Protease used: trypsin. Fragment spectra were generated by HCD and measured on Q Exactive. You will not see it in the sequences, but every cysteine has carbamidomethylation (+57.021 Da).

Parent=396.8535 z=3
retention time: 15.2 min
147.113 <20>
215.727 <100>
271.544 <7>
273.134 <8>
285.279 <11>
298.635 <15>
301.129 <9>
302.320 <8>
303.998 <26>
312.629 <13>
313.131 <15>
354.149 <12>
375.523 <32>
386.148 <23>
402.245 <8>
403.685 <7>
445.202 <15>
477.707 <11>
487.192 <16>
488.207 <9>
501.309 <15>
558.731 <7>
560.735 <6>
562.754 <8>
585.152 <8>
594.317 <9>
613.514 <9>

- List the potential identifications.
  HYGEHM(+15.99)VTAK
Est. probability: 99%

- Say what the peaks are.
  147.113 → y1
273.134 → a2
301.129 → b2
312.629 → b5(2+)
375.523 → precursor-CH4SO(3+)
386.148 → b6(2+)
487.192 → b4

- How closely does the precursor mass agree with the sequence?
  The calculated m/z equals 396.8537; accordingly, the error equals -0.6 ppm.